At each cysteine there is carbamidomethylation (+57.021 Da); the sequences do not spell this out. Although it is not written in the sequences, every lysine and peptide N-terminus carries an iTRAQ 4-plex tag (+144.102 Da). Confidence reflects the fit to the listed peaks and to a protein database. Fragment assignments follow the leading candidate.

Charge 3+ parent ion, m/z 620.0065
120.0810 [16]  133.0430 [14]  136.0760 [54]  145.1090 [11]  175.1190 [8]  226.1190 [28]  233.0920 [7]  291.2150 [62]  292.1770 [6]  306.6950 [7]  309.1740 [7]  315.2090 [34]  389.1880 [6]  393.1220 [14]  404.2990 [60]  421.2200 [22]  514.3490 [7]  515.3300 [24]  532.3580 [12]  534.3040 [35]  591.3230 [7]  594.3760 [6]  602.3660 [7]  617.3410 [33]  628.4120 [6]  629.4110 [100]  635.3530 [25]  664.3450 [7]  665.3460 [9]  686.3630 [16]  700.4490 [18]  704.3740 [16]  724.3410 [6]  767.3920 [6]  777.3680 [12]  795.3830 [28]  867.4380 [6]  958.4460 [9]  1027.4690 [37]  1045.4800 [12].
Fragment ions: 291.2150 -> y1, 404.2990 -> y2, 532.3580 -> y3, 629.4110 -> y4, 315.2090 -> y4++, 700.4490 -> y5, 292.1770 -> b1, 421.2200 -> b2, 534.3040 -> b3, 635.3530 -> b4, 795.3830 -> b5, 958.4460 -> b6, 1045.4800 -> b7, 514.3490 -> y3-H2O, 515.3300 -> y3-NH3, 306.6950 -> y4-NH3++, 617.3410 -> b4-H2O, 777.3680 -> b5-H2O, 1027.4690 -> b7-H2O, 767.3920 -> a5, 226.1190 -> int(PQ), 120.0810 -> immonium F, 133.0430 -> immonium C(cam), 136.0760 -> immonium Y, 145.1090 -> tag ion
Peptide: FELTCYSLAPQIK, probability 0.99
Modifications: only the fixed ones; Elemental formula: C80[13C]6H136N18[15N]2O23S; Mass error: +1.4 ppm; Matched intensity: 84%; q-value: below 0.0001; Species: Mus musculus; Measured neutral mass: 1856.998 Da; Order not fixed by the main ion series: none

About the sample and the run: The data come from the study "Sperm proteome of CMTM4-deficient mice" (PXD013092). The biological source of the sample is Mus musculus. Protein cleavage by trypsin. The data come from Q Exactive.